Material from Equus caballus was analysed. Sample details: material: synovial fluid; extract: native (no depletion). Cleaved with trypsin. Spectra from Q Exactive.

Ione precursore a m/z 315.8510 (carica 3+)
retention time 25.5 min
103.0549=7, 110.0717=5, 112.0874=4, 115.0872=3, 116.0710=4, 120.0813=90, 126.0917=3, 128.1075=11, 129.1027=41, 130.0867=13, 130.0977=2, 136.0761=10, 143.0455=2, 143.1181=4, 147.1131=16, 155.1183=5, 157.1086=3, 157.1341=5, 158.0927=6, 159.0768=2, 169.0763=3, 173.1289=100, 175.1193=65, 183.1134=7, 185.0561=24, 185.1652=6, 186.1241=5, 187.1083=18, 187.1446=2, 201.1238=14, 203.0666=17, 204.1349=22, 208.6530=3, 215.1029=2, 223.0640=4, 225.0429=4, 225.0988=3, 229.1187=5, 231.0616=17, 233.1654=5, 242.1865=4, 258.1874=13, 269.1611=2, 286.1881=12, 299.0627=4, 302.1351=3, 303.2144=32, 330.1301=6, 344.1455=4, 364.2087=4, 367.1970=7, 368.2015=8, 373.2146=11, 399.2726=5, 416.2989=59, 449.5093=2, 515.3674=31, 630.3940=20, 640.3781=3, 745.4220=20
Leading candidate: SLDDVIKR (prob. 0.99)
Modifications: none; Molecular formula: C40H72N12O14; Bond coverage: 6 of 7; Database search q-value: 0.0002; Observed mass: 944.531 Da
Identified fragments: 112.0874 [R-NH3 immonium], 157.1086 [y1-H2O], 158.0927 [y1-NH3], 173.1289 [a2], 175.1193 [y1], 183.1134 [b2-H2O], 187.1083 [int. DV-CO], 201.1238 [b2], 203.0666 [int. DD-CO], 208.6530 [y3(2+)], 215.1029 [int. DV], 229.1187 [int. LD], 231.0616 [int. DD], 242.1865 [int. IK], 258.1874 [y4(2+)], 286.1881 [y2-NH3], 303.2144 [y2], 330.1301 [int. DDV], 344.1455 [int. LDD], 364.2087 [y6-H2O(2+)], 373.2146 [y6(2+)], 399.2726 [y3-NH3], 416.2989 [y3], 515.3674 [y4], 630.3940 [y5], 745.4220 [y6]